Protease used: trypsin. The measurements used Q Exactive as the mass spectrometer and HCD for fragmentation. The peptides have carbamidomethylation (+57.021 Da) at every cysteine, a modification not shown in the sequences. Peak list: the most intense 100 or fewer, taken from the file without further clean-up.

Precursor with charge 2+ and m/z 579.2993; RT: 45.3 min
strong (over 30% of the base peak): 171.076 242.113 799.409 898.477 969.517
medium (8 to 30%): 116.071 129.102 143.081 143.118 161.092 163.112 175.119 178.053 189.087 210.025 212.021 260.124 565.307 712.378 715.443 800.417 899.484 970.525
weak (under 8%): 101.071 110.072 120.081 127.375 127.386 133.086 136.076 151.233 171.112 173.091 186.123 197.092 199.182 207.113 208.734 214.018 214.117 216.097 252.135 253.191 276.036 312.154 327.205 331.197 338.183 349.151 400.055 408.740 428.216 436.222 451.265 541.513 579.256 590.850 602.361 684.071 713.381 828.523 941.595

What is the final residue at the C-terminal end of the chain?
Arginine, symbol R.

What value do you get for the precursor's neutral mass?
Result 1156.584 Da; calc: (m/z − 1.00728) × 2.

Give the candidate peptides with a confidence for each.
STAVSFNLYR (prob. 99%)

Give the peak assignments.
immonium F 120.081, immonium Y 136.076, internal AV-CO 143.118, a2 161.092, b2-H2O 171.076, internal AV 171.112, internal TA 173.091, y1 175.119, b2 189.087, b3-H2O 242.113, b3 260.124, y2 338.183, internal SFN 349.151, b5-H2O 428.216, y3 451.265, y4 565.307, y5 712.378, y5 M+1 713.381, y6 799.409, y6 M+1 800.417, y7 898.477, y7 M+1 899.484, y8 969.517, y8 M+1 970.525

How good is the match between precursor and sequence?
-3.1 ppm, based on a calculated m/z of 579.3011.